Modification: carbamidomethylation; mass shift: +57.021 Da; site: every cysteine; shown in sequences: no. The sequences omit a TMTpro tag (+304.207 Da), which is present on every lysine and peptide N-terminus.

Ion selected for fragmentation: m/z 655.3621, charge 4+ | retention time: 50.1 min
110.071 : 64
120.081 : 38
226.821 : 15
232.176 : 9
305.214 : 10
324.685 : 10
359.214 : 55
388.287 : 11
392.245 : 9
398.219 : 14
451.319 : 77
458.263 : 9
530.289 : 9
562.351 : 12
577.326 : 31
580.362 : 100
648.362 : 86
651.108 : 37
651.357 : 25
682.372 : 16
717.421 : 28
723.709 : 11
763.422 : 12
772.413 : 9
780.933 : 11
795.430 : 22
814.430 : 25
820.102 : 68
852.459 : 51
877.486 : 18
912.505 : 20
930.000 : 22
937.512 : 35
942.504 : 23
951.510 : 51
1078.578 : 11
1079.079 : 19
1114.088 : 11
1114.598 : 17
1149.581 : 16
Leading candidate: SAGGAFANINRPVSGPTHEK - very high, 99%
Modified residues: only the fixed ones | Molecular formula: C102[13C]14H186N30[15N]4O34 | Error: -1.1 ppm | Share of listed intensity explained: 75% | Bonds covered: 12 of 19 | Precursor neutral mass: 2617.419 Da | Stretches of unproven order: A7-I9, N10-R11, P12-V13, S14-G15, P16-T17
Labelled peaks:
110.071 : 64 Imm-H
120.081 : 38 Imm-F
226.821 : 15 none
232.176 : 9 none
305.214 : 10 whole tag
324.685 : 10 none
359.214 : 55 y3 2+
388.287 : 11 none
392.245 : 9 b1
398.219 : 14 none
451.319 : 77 y1
458.263 : 9 y5 2+
530.289 : 9 y7 2+
562.351 : 12 y2-H2O
577.326 : 31 b4
580.362 : 100 y2
648.362 : 86 b5
651.108 : 37 prec-NH3 4+
651.357 : 25 prec-NH3 4+ isotope
682.372 : 16 b11 2+
717.421 : 28 y3
723.709 : 11 none
763.422 : 12 y11 2+
772.413 : 9 none
780.933 : 11 none
795.430 : 22 b6
814.430 : 25 none
820.102 : 68 none
852.459 : 51 b15 2+
877.486 : 18 none
912.505 : 20 y14 2+
930.000 : 22 none
937.512 : 35 none
942.504 : 23 b17-H2O 2+
951.510 : 51 b17 2+
1078.578 : 11 y18 2+
1079.079 : 19 y18 2+ isotope
1114.088 : 11 y19 2+
1114.598 : 17 y19 2+ isotope
1149.581 : 16 none

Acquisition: Proteins were subjected to digestion with trypsin. Spectra were acquired on Orbitrap Fusion Lumos.